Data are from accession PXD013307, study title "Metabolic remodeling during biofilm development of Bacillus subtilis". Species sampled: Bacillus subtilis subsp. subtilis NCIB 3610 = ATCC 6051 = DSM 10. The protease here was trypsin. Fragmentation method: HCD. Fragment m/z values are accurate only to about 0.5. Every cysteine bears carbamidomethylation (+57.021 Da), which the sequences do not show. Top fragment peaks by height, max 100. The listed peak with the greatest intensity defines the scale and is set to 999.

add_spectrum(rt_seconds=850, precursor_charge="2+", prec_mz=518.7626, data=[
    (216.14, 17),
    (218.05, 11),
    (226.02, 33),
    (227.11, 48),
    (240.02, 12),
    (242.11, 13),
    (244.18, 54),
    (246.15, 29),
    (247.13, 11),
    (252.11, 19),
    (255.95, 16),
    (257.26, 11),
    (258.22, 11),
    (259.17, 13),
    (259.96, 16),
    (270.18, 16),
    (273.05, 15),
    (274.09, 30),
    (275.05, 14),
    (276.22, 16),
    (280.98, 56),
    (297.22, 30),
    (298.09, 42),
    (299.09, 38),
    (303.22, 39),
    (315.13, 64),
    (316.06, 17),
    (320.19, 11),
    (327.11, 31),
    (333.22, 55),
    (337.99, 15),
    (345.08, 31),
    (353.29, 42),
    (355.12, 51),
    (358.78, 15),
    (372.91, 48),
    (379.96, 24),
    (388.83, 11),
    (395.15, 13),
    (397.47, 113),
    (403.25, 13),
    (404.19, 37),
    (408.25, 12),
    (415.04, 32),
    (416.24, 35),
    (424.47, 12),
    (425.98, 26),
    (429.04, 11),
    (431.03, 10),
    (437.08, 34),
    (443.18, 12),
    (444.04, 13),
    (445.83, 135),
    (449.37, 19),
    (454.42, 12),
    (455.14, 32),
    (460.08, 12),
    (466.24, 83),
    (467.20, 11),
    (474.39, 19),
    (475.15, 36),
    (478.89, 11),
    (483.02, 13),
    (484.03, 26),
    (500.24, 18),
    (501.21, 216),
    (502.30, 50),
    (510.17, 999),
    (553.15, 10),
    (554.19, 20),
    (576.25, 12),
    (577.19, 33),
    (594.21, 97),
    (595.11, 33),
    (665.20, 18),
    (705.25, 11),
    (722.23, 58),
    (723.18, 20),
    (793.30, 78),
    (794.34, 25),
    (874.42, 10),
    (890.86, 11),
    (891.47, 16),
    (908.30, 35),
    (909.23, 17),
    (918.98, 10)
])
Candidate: QDAQQYRK
Match confidence: almost certain, 99%
PTMs: none
Precursor error: +0.9 ppm
Matched intensity: 56%
Bond coverage: 6 of 7
Source protein: Riboflavin biosynthesis protein RibD (ribD, P17618)
Neutral mass: 1035.511 Da
Peak annotations: 303.22 -> y2; 466.24 -> y3; 594.21 -> y4; 722.23 -> y5; 793.30 -> y6; 397.47 -> y6^2; 908.30 -> y7; 244.18 -> b2; 315.13 -> b3; 577.19 -> y4-17; 226.02 -> b2-18; 227.11 -> b2-17; 298.09 -> b3-17; 445.83 -> b7^2 or y7-18^2; 510.17 -> precursor-18^2; 467.20 -> y3 isotope; 595.11 -> y4 isotope; 723.18 -> y5 isotope; 794.34 -> y6 isotope; 909.23 -> y7 isotope